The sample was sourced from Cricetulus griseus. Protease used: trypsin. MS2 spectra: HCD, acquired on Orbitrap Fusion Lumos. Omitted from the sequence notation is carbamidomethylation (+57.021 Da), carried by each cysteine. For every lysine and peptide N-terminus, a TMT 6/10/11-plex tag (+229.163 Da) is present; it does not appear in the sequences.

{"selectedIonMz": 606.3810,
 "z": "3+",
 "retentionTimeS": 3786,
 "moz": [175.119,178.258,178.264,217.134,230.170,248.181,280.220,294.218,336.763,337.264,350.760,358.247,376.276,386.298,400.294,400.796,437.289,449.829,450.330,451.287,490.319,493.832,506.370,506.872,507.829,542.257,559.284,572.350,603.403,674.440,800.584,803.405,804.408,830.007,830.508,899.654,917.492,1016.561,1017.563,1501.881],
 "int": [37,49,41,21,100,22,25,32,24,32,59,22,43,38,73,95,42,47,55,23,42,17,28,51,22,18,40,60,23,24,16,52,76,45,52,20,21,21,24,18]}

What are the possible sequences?
KQWLEALGGK (prob. 99%)

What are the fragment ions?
{"y1": 376.276, "y3": 490.319, "y4": 603.403, "y5": 674.440, "b1²⁺": 294.218, "b2²⁺": 358.247, "b3²⁺": 451.287, "b4²⁺": 507.829, "b5²⁺": 572.350, "intact tag": 230.170}